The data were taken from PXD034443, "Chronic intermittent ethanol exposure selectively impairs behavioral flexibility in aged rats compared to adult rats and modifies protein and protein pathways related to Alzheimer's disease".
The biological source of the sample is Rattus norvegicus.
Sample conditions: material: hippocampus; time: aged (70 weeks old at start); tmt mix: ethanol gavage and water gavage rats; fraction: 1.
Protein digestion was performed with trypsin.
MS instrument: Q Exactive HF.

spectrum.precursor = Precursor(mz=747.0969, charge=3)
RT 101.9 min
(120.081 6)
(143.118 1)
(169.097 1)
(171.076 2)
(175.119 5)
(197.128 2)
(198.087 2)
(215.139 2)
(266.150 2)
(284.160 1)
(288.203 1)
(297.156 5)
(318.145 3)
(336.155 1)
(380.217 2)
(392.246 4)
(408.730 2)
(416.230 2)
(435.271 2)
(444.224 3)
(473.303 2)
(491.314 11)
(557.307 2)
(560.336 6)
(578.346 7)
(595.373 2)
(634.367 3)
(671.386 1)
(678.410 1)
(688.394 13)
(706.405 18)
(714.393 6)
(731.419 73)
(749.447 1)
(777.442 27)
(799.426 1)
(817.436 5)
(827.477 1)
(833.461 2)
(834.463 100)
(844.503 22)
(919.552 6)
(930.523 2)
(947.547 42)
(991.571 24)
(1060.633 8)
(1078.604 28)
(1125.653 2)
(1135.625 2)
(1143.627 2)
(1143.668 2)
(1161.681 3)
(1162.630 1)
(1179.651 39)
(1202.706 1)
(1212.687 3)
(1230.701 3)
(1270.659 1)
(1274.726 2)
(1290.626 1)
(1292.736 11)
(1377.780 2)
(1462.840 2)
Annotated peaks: 175.119 = y1, 288.203 = y2, 435.271 = y3, 634.367 = y5, 731.419 = y6, 844.503 = y7, 991.571 = y8, 1078.604 = y9, 1179.651 = y10, 1292.736 = y11, 1462.840 = y13, 392.246 = b1, 491.314 = b2, 578.346 = b3, 706.405 = b4, 777.442 = b5, 834.463 = b6, 947.547 = b7, 1060.633 = b8, 1161.681 = b9, 714.393 = y6-NH3, 827.477 = y7-NH3, 1162.630 = y10-NH3, 1274.726 = y11-H2O, 473.303 = b2-H2O, 560.336 = b3-H2O, 688.394 = b4-H2O, 817.436 = b6-NH3, 930.523 = b7-NH3, 1143.668 = b9-H2O, 1230.701 = b10-H2O, 1377.780 = b11-H2O, 678.410 = a4, 749.447 = a5, 919.552 = a7, 169.097 = int PA, 197.128 = int LT-H2O, 215.139 = int LT, 297.156 = int PAQ, 318.145 = int TSF-H2O, 336.155 = int TSF, 444.224 = int PAQF, 557.307 = int PAQFL, 120.081 = immonium F
What it could be:
* (tmtpro)-SVSQAGLLTSFIPAQFLR [0.99]
Chemical formula: C97[13C]7H168N24[15N]2O28
Calculated mass: 2238.2697 Da
Mass error: -0.4 ppm
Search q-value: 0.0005
Protein: Amino acid transporter heavy chain SLC3A2 (Slc3a2, Q794F9)
Species: Rattus norvegicus
Measured neutral mass: 2238.269 Da
Cleavage: one end was not made by the enzyme
Order taken from the database: A14-Q15